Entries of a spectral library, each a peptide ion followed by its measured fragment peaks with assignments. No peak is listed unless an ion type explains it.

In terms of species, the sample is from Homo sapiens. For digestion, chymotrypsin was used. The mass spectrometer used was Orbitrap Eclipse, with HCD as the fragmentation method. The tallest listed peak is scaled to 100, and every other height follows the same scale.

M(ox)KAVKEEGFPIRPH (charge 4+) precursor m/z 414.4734
m/z 120.080 (80) <Imm-F>
m/z 156.076 (39) <y1>
m/z 235.118 (12) <y2-18>
m/z 253.129 (22) <y2>
m/z 276.138 (11) <b2>
m/z 310.188 (54) <y5^2>
m/z 347.175 (11) <b3>
m/z 367.246 (15) <PIR internal>
m/z 392.210 (15) <y3-17>
m/z 409.230 (20) <y3>
m/z 510.250 (15) <b9-17^2>
m/z 522.314 (27) <y4>
m/z 619.369 (100) <y5>
m/z 823.459 (12) <y7>
ID confidence: 99%